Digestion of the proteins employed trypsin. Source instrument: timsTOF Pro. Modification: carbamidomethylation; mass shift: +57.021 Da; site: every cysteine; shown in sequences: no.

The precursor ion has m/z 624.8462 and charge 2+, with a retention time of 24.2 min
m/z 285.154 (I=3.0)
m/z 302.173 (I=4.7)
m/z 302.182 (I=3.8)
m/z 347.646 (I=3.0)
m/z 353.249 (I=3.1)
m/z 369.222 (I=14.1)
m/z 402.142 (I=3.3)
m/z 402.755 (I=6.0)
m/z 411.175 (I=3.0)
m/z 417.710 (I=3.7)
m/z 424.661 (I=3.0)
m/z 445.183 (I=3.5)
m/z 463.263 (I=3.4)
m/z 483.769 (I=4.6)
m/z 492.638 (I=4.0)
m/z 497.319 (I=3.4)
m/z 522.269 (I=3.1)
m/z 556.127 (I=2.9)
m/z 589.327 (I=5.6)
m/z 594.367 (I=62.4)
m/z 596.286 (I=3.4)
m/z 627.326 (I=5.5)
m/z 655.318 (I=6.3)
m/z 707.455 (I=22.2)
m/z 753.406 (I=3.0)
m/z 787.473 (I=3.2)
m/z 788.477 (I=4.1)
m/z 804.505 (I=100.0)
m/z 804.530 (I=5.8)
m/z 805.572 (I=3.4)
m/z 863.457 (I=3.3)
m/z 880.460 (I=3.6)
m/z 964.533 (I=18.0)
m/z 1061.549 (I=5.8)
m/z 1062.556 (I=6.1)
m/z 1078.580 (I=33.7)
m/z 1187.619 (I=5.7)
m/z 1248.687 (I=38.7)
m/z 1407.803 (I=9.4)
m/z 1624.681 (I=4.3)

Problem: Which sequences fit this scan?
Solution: AVNCPLPKPPR
ID confidence: 0.99

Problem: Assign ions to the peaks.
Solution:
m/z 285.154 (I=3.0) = b3
m/z 302.173 (I=4.7) = n/a
m/z 302.182 (I=3.8) = n/a
m/z 347.646 (I=3.0) = n/a
m/z 353.249 (I=3.1) = n/a
m/z 369.222 (I=14.1) = y3
m/z 402.142 (I=3.3) = n/a
m/z 402.755 (I=6.0) = y7++
m/z 411.175 (I=3.0) = n/a
m/z 417.710 (I=3.7) = n/a
m/z 424.661 (I=3.0) = n/a
m/z 445.183 (I=3.5) = b4
m/z 463.263 (I=3.4) = n/a
m/z 483.769 (I=4.6) = n/a
m/z 492.638 (I=4.0) = n/a
m/z 497.319 (I=3.4) = y4
m/z 522.269 (I=3.1) = n/a
m/z 556.127 (I=2.9) = n/a
m/z 589.327 (I=5.6) = y10++
m/z 594.367 (I=62.4) = y5
m/z 596.286 (I=3.4) = n/a
m/z 627.326 (I=5.5) = a6
m/z 655.318 (I=6.3) = b6
m/z 707.455 (I=22.2) = y6
m/z 753.406 (I=3.0) = n/a
m/z 787.473 (I=3.2) = y7-NH3
m/z 788.477 (I=4.1) = n/a
m/z 804.505 (I=100.0) = y7
m/z 804.530 (I=5.8) = n/a
m/z 805.572 (I=3.4) = n/a
m/z 863.457 (I=3.3) = n/a
m/z 880.460 (I=3.6) = b8
m/z 964.533 (I=18.0) = y8
m/z 1061.549 (I=5.8) = y9-NH3
m/z 1062.556 (I=6.1) = y9-NH3 iso1
m/z 1078.580 (I=33.7) = y9
m/z 1187.619 (I=5.7) = n/a
m/z 1248.687 (I=38.7) = parent
m/z 1407.803 (I=9.4) = n/a
m/z 1624.681 (I=4.3) = n/a

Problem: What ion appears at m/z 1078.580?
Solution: m/z 1078.580 represents y9, namely the last 9 residues (NCPLPKPPR), charge 1+.

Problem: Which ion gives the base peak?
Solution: The peak at m/z 804.505 belongs to y7, i.e. the last 7 residues (PLPKPPR), charge 1+.

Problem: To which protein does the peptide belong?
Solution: Beta-2-glycoprotein 1 (LOC116043043, A0A8C9YAD3, Sander lucioperca), residues 142 to 152.